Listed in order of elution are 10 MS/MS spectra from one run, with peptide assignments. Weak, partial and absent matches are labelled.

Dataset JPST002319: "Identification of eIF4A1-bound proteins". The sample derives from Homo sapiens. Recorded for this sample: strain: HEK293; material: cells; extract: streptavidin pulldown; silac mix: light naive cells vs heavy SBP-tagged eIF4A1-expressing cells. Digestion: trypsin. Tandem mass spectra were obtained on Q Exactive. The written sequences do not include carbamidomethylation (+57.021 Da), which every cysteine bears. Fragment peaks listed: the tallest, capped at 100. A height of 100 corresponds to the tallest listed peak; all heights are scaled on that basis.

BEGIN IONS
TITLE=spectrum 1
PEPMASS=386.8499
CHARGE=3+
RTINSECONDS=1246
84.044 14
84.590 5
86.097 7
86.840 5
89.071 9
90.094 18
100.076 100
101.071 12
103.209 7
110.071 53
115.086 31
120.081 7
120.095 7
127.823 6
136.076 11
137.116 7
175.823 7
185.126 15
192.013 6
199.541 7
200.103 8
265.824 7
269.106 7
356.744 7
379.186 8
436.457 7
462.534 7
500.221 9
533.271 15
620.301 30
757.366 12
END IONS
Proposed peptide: AAQMHSGYQR[+10.0083], probable
Chemical formula: C41[13C]6H73N13[15N]4O15S | Cleavages seen: 4 of 9 | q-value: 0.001 | Organism: Homo sapiens
Annotated peaks: imm Q-NH3 84.04, imm Q 101.07, imm H 110.07, a2 115.09, imm Y 136.08, y1 185.13, AQ internal 200.10, MH internal 269.11, y6++ 379.19, y8-NH3++ 500.22, y4 533.27, y5 620.30, y6 757.37

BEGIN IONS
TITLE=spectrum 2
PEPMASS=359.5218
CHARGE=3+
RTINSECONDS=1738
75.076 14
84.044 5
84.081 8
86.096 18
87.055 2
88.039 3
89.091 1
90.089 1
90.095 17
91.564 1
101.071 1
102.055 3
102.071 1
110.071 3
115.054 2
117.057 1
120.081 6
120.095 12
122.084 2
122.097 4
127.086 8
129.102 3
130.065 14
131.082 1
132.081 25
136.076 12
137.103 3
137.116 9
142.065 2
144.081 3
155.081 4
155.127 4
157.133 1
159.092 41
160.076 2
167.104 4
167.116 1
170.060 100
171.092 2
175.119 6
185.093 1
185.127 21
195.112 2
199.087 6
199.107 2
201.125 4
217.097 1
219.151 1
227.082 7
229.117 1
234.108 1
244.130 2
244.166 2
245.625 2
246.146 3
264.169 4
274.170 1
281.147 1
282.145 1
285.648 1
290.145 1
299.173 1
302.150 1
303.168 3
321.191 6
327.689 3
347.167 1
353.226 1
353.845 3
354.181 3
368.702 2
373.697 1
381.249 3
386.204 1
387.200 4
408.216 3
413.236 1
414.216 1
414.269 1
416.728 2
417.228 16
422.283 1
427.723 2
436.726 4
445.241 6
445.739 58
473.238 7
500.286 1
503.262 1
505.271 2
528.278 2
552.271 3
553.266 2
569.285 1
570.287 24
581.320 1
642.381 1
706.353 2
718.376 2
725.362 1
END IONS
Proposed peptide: WGPR[+10.0083]PSSNR[+10.0083], confident
Chemical formula: C33[13C]12H69N9[15N]8O13 | Cleavages seen: 8 of 8 | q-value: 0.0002 | Organism: Homo sapiens
Annotated peaks: imm N 87.06, imm W 159.09, y1-H2O 167.12, y3-NH3++ 185.09, y1 185.13, b4-NH3++ 245.63, y2-NH3 282.15, y5++ 285.65, y2 299.17, GPR[+10.0083] internal 321.19, p-NH3+++ 353.85, p-NH3+++ 13C 354.18, y6++ 368.70, y3 386.20, y7++ 417.23, y8++ 445.74, y4 473.24, y5-H2O 552.27, y5-NH3 553.27, y5 570.29

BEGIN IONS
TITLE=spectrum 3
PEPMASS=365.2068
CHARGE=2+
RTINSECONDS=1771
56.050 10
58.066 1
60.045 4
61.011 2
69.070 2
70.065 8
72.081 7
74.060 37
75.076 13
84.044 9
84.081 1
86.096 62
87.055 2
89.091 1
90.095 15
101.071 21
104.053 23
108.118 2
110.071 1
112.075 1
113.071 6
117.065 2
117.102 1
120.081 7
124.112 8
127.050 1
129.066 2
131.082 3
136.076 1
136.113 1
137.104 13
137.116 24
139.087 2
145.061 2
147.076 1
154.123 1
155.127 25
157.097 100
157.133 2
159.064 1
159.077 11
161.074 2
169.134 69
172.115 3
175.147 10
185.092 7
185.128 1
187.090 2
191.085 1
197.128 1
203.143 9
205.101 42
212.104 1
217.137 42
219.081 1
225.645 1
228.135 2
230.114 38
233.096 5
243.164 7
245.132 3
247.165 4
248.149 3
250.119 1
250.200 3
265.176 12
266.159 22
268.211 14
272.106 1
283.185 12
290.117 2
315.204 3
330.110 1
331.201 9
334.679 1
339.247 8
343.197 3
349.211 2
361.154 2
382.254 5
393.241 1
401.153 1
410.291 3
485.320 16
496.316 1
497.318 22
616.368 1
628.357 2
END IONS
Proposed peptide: TMSAALK[+8.0142], probable
Chemical formula: C24[13C]6H56N6[15N]2O10S | Cleavages seen: 5 of 6 | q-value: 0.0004 | Organism: Homo sapiens
Annotated peaks: imm S 60.05, a1 74.06, imm L/I 86.10, imm M 104.05, y1-H2O 137.12, y1 155.13, a2 205.10, SAA-H2O internal 212.10, SAA internal 230.11, b2 233.10, y2-H2O 250.20, y2 268.21, MSA-H2O internal 272.11, MSA internal 290.12, y3 339.25, SAAL internal 343.20, MSAA internal 361.15, y5 497.32, y6 628.36

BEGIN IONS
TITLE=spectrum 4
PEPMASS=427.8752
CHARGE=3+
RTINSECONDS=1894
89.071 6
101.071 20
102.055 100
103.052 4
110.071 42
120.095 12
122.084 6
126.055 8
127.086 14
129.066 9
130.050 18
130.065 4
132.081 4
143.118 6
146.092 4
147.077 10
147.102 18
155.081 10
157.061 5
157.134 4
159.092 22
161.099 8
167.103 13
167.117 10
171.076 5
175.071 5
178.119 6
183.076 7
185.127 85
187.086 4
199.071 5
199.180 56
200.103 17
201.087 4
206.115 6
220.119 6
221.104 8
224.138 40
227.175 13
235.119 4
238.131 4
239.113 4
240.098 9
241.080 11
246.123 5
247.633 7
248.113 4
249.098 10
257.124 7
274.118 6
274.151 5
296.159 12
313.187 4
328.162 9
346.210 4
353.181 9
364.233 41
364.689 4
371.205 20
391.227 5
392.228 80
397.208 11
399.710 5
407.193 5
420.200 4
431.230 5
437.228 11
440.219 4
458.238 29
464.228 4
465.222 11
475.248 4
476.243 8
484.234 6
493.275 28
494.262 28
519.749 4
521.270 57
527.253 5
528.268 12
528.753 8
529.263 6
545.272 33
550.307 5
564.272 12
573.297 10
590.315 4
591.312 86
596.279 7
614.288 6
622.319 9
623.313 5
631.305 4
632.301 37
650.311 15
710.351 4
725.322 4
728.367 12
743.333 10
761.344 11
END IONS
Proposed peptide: R[+10.0083]GPAEESSSWR[+10.0083], confident
Chemical formula: C40[13C]12H80N10[15N]8O19 | Cleavages seen: 9 of 10 | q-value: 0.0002 | Organism: Homo sapiens
Annotated peaks: imm E 102.06, imm W 159.09, b3++ 161.10, y1-H2O 167.12, y1 185.13, b2 224.14, a4 364.23, y2 371.21, b4 392.23, y3 458.24, a5 493.28, b5 521.27, y4 545.27, y5-H2O 614.29, a6 622.32, y5 632.30, b6 650.31, y6-H2O 743.33, y6 761.34

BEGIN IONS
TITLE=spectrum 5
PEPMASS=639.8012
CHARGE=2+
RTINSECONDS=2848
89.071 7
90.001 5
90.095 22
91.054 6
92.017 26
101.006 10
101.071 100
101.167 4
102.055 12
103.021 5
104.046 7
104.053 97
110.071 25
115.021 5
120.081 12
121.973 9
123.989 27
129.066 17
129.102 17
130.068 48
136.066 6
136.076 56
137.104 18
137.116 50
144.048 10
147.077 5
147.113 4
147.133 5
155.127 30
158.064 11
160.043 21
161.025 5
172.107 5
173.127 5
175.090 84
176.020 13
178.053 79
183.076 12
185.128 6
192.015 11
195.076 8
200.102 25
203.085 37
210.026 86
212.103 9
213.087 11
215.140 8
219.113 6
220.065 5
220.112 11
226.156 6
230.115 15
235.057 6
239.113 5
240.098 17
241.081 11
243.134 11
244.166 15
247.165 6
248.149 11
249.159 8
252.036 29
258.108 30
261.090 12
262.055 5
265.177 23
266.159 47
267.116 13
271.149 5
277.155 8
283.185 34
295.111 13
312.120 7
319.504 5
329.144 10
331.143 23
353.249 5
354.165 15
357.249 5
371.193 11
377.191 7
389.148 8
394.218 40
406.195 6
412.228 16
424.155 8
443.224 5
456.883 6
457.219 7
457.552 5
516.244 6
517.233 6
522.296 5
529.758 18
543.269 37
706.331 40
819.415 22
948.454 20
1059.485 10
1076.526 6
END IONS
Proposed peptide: MAQELYMEQK[+8.0142], confident
Chemical formula: C48[13C]6H87N11[15N]2O18S2 | Cleavages seen: 8 of 9 | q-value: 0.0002 | Organism: Homo sapiens
Annotated peaks: imm Q 101.07, imm E 102.06, imm M 104.05, imm Y 136.08, y1-H2O 137.12, y1 155.13, a2 175.09, b2 203.09, y2-H2O 265.18, y2-NH3 266.16, y2 283.19, AQE internal 329.14, b3 331.14, QEL internal 371.19, MEQ internal 389.15, y3-H2O 394.22, ELY internal 406.20, y3 412.23, YME internal 424.16, y8-H2O++ 529.76, y4 543.27, y5 706.33, y6 819.42, y7 948.45, y8-NH3 1059.49, y8 1076.53

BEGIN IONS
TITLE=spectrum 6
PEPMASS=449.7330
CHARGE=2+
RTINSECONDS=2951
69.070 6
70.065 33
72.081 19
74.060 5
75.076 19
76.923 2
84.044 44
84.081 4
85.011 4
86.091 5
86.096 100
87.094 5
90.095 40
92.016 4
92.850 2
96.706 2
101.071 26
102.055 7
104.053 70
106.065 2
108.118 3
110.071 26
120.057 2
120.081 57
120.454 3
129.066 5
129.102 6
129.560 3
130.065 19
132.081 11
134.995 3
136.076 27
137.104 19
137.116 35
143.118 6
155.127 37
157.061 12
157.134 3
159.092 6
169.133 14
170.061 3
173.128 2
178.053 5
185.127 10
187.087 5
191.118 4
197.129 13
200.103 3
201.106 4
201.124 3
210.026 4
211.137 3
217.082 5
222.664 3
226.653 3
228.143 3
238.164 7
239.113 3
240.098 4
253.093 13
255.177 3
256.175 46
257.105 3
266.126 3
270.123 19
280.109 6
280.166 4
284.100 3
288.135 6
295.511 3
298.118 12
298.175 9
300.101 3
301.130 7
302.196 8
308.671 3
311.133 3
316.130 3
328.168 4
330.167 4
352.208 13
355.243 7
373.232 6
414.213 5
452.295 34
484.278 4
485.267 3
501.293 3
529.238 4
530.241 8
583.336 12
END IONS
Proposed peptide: EWMPVTK[+8.0142], confident
Chemical formula: C35[13C]6H63N7[15N]2O11S | Cleavages seen: 5 of 6 | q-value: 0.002 | Organism: Homo sapiens
Annotated peaks: imm P 70.07, imm V 72.08, imm T 74.06, imm E-H2O 84.04, a1 102.06, imm M 104.05, y1-H2O 137.12, y1 155.13, imm W 159.09, y4++ 226.65, y2-H2O 238.16, y2 256.18, PVT-H2O internal 280.17, a2 288.14, b2-H2O 298.12, PVT internal 298.18, b2 316.13, MPV internal 328.17, y3 355.24, y4 452.30, y5 583.34

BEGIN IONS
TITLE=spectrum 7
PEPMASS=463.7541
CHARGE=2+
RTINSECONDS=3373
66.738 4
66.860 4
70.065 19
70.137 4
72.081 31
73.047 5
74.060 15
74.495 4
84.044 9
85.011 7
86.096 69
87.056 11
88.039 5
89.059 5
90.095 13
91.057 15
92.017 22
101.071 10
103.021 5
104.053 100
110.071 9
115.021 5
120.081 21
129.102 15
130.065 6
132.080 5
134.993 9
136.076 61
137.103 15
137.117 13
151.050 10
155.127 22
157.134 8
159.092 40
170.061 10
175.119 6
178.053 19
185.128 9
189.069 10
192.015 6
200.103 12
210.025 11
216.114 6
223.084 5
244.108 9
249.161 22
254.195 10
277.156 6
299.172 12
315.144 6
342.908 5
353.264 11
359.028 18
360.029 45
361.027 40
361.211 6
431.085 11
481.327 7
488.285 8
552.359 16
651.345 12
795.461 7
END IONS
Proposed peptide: MGWAQVVK[+8.0142], probable
Chemical formula: C36[13C]6H67N9[15N]2O10S | Cleavages seen: 7 of 7 | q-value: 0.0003 | Organism: Homo sapiens
Annotated peaks: imm V 72.08, imm Q-NH3 84.04, imm Q 101.07, imm M 104.05, y1-H2O 137.12, y1 155.13, imm W 159.09, b2 189.07, y2 254.20, AQV internal 299.17, GWA internal 315.14, y3 353.26, y6-NH3++ 361.21, y4 481.33, y5 552.36, y7 795.46

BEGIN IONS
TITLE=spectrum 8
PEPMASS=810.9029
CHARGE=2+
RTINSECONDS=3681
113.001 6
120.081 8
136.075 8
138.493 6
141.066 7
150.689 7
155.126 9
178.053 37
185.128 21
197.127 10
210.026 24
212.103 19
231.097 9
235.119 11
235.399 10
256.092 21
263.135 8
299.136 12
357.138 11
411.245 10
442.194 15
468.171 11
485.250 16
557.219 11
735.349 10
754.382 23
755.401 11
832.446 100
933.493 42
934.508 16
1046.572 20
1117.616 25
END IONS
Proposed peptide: DTGTEALTPHIWNR[+10.0083], probable
Chemical formula: C64[13C]6H107N17[15N]4O23 | Cleavages seen: 6 of 13 | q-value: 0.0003 | Organism: Homo sapiens
Annotated peaks: y1 185.13, TE internal 231.10, PH internal 235.12, b3-H2O 256.09, b4-H2O 357.14, y3 485.25, b6-H2O 557.22, y6 832.45, y7 933.49, y8 1046.57, y9 1117.62

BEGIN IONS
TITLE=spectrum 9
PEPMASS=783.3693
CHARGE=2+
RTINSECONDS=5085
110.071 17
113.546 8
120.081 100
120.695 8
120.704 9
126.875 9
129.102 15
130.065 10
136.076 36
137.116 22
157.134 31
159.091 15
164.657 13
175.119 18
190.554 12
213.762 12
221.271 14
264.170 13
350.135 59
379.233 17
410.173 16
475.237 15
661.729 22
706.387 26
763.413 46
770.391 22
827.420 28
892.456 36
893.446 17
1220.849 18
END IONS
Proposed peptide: SDFFLEGPFM[+15.9949]PPR[+10.0083], possible
Annotated peaks: imm F 120.08, y2-H2O 264.17, b3 350.14, y3 379.23, DFF internal 410.17, y6-CH4SO 706.39, y7-CH4SO 763.41, y6 770.39, y7 827.42, y8-CH4SO 892.46

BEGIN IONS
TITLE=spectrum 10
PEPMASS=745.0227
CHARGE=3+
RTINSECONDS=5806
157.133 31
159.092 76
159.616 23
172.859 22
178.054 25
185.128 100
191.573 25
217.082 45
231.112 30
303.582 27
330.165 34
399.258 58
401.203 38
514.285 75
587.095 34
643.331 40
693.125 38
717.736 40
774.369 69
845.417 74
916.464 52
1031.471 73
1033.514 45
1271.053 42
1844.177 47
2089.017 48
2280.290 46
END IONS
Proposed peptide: LASEILM[+15.9949]QNWDAAMEDLTR[+10.0083], probable
Chemical formula: C88[13C]6H151N21[15N]4O33S2 | Cleavages seen: 7 of 18 | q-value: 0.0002 | Organism: Homo sapiens
Annotated peaks: a2 157.13, imm W 159.09, b2 185.13, SE internal 217.08, SEI internal 330.17, y3 399.26, b4 401.20, b5 514.29, y5 643.33, y6 774.37, y9 1031.47